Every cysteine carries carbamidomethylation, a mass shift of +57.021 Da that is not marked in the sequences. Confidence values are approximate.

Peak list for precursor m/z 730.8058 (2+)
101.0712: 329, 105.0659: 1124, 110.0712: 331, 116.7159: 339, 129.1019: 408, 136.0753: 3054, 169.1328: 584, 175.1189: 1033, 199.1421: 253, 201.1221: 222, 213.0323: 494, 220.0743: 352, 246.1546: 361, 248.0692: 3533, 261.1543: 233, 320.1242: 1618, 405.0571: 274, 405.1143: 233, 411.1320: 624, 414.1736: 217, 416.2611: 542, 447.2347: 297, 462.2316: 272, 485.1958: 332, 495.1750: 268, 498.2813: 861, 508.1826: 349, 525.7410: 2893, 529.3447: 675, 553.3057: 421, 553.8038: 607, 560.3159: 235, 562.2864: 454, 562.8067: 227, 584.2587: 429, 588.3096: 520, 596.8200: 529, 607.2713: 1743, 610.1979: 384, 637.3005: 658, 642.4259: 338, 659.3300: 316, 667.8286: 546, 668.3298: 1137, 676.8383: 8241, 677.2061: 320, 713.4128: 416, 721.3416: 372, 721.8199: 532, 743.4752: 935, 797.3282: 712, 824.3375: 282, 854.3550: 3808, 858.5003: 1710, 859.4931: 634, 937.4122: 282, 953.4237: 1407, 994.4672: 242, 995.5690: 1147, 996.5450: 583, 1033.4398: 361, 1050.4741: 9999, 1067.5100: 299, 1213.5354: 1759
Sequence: SCYPVGCGNSGFR
Estimated confidence: firm
Formula: C60H89N19O20S2 | Monoisotopic mass: 1459.5973 Da | Error: -0.2 ppm | Intensity explained: 50% | Protein: Keratin-associated protein (Krtap13-23, A0A571BEP9) | Observed mass: 1459.597 Da | Residues whose order the peaks leave open: S1-C2, G8-F12
Fragment annotation: 136.0753 is Imm-Y | 175.1189 is y1+ | 220.0743 is a2+ | 248.0692 is b2+ | 411.1320 is b3+ | 508.1826 is b4+ | 525.7410 is y10++ | 607.2713 is y11++ | 637.3005 is y6+ | 797.3282 is y7+ | 854.3550 is y8+ | 953.4237 is y9+ | 1033.4398 is y10-NH3+ | 1050.4741 is y10+ | 1213.5354 is y11+

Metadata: Sample conditions: strain: C57BL/6J; material: feces; treatment: 20% casein protein diet. Proteins were digested with trypsin. Mass spectrometer: Q Exactive HF. Fragmentation method: HCD.